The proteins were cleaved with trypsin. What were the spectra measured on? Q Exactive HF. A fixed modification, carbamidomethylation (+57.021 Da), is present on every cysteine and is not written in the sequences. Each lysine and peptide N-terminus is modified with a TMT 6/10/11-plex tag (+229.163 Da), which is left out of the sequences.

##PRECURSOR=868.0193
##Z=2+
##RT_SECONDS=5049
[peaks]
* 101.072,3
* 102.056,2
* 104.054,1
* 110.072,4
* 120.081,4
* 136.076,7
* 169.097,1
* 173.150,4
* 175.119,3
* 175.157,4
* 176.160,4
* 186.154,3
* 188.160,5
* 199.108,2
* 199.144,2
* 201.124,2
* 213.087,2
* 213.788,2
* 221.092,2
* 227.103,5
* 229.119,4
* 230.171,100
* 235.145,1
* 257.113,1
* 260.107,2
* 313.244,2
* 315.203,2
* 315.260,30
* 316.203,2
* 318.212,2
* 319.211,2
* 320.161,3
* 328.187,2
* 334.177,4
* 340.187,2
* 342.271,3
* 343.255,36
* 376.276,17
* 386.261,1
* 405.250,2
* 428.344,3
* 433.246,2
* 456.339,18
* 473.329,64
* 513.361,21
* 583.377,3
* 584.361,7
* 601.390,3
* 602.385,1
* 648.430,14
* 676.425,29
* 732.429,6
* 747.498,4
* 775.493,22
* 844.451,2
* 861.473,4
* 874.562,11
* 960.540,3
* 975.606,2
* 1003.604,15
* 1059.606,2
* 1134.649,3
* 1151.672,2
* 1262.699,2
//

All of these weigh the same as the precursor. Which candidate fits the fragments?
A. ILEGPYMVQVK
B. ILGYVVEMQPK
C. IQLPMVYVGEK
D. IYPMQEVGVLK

Choose B, ILGYVVEMQPK.

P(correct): 99%
Peak assignments: 376.276 [y1] | 473.329 [y2] | 601.390 [y3] | 732.429 [y4] | 861.473 [y5] | 960.540 [y6] | 1059.606 [y7] | 343.255 [b1] | 456.339 [b2] | 513.361 [b3] | 676.425 [b4] | 775.493 [b5] | 874.562 [b6] | 1003.604 [b7] | 1134.649 [b8] | 1262.699 [b9] | 583.377 [y3-H2O] | 584.361 [y3-NH3] | 844.451 [y5-NH3] | 315.260 [a1] | 428.344 [a2] | 648.430 [a4] | 747.498 [a5] | 975.606 [a7] | 199.144 [int VV] | 201.124 [int VE-CO] | 221.092 [int GY] | 229.119 [int VE] | 260.107 [int MQ] | 320.161 [int GYV] | 328.187 [int VVE] | 334.177 [int LGY] | 433.246 [int LGYV] | 101.072 [imm. Q] | 102.056 [imm. E] | 104.054 [imm. M] | 136.076 [imm. Y] | 230.171 [tag ion]